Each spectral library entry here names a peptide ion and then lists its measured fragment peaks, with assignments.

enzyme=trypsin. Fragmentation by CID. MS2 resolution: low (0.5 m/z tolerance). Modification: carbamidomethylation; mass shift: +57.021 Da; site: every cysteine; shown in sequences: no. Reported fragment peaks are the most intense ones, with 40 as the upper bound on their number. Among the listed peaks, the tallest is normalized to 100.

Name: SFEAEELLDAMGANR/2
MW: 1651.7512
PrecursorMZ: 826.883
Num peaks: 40
417.2 38 y4
432.2 25
619.3 20 y6
680.4 24
721.6 18
734.2 37 y7
744.4 19
745.5 32
746.9 24
757.1 27
758.5 22
770.5 18
776.3 21
778.1 21
781.9 17
788.3 24 b7-H2O
791.3 29
799.7 27
800.6 23
802.4 19
804.1 23
806.3 46 b7
807.1 26 b7 iso1
808.1 18
809.1 100
810.0 55
817.1 28
817.9 57 precursor-H2O^2
846.5 26
847.4 26 y8
901.5 24
960.3 22 y9
1034.1 24
1075.5 18
1105.5 25 b10
1131.5 18
1218.4 17 y11 or b11-H2O
1236.4 34 b11
1246.5 32
1247.5 28
Est. probability: 0.99